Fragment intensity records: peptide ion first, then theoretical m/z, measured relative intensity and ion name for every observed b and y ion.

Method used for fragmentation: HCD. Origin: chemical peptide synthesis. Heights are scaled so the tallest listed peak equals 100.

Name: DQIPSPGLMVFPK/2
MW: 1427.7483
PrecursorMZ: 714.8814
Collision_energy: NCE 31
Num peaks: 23
147.113 2 y1+
244.093 100 b2+
244.166 7 y2+
357.177 7 b3+
391.234 5 y3+
444.754 9 y8++
454.230 1 b4+
488.270 1 y9++
490.302 2 y4+
536.797 3 y10++
593.339 1 y11++
621.343 2 y5+
657.368 1 y12++
695.336 1 b7+
734.427 1 y6+
791.448 2 y7+
808.420 1 b8+
888.501 15 y8+
939.460 1 b9+
975.533 4 y9+
1038.529 1 b10+
1072.586 41 y10+
1185.670 3 y11+

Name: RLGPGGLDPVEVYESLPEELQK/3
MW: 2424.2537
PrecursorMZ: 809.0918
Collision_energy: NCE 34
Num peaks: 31
147.113 5 y1+
164.111 1 b3++
270.192 2 b2+
275.171 9 y2+
327.214 1 b3+
372.200 4 y6++
383.714 3 b8++
388.255 12 y3+
432.240 19 b9++
481.775 8 b10++
517.298 9 y4+
538.310 3 b6+
546.296 29 b11++
595.830 16 b12++
646.341 3 y5+
651.394 5 b7+
677.362 2 b13++
743.393 100 y6+
766.421 70 b8+
785.399 2 b15++
856.477 11 y7+
863.473 5 b9+
943.509 26 y8+
962.542 17 b10+
1072.552 13 y9+
1091.584 57 b11+
1190.653 33 b12+
1235.615 17 y10+
1334.684 4 y11+
1353.716 3 b13+
1463.726 2 y12+

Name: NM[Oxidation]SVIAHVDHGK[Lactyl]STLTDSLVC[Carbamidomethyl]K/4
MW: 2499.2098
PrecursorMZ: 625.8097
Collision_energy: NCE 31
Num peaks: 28
147.113 43 y1+
262.086 100 b2+
307.143 2 y2+
349.118 15 b3+
406.212 1 y3+
448.186 13 b4+
459.891 24 b12+++
488.902 13 b13+++
560.764 4 b10++
561.270 14 b5+
589.275 9 b11++
593.961 15 b16+++
661.314 1 b18+++
689.333 60 b12++
721.355 1 y6+
732.849 13 b13++
769.366 4 b7+
783.372 35 b14++
785.375 15 b21+++
816.898 1 y14++
839.914 3 b15++
935.487 9 y8+
947.952 2 b17++
983.461 11 b9+
991.468 5 b18++
1027.023 1 y18++
1120.520 1 b10+
1177.542 4 b11+

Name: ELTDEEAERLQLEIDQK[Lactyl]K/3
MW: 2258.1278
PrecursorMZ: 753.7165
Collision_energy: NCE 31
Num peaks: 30
147.113 80 y1+
243.134 100 b2+
344.182 15 b3+
347.229 68 y2+
352.203 13 y5++
416.724 12 y6++
459.209 18 b4+
475.287 39 y3+
588.251 7 b5+
590.314 47 y4+
593.838 3 y9++
671.888 19 y10++
703.398 46 y5+
714.354 11 b12++
717.294 17 b6+
736.409 54 y11++
771.928 47 y12++
832.441 35 y6+
836.449 24 y13++
900.971 34 y14++
945.525 33 y7+
958.484 43 y15++
1009.008 62 y16++
1073.475 3 b9+
1073.584 13 y8+
1186.559 6 b10+
1186.668 7 y9+
1314.617 3 b11+
1427.701 6 b12+
1542.849 4 y12+

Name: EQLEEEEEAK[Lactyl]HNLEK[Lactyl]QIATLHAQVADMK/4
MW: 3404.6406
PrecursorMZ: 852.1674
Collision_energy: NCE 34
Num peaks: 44
147.113 41 y1+
258.108 65 b2+
278.153 100 y2+
338.180 5 y9+++
371.193 12 b3+
393.180 14 y3+
450.224 20 y8++
464.217 17 y4+
500.235 3 b4+
506.766 6 y9++
557.290 8 y10++
563.286 12 y5+
592.808 14 y11++
649.350 9 y12++
691.344 17 y6+
707.037 4 y18+++
713.380 3 y13++
741.354 4 b17+++
758.320 2 b6+
762.381 46 y7+
773.742 3 y19+++
813.438 9 y14++
840.436 3 y21+++
877.959 6 y15++
883.450 6 y22+++
899.440 61 y8+
926.464 10 y23+++
934.501 6 y16++
969.478 10 y24+++
991.522 8 y17++
1012.524 26 y9+
1050.187 6 y26+++
1060.052 18 y18++
1113.572 45 y10+
1160.110 5 y19++
1184.609 59 y11+
1195.628 5 y20++
1260.150 3 y21++
1297.693 24 y12+
1322.641 2 b21++
1324.671 3 y22++
1425.752 9 y13+
1453.714 2 y24++
1625.868 4 y14+

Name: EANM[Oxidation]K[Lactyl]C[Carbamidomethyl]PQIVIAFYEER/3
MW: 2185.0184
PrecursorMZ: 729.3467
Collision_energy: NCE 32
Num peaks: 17
175.119 40 y1+
201.087 3 b2+
304.162 24 y2+
315.130 1 b3+
372.172 4 y5++
433.204 9 y3+
462.165 5 b4+
596.267 33 y4+
662.281 11 b5+
686.834 8 b11++
743.336 39 y5+
814.373 74 y6+
927.457 100 y7+
1026.526 65 y8+
1139.609 23 y9+
1364.721 6 y11+
1372.660 2 b11+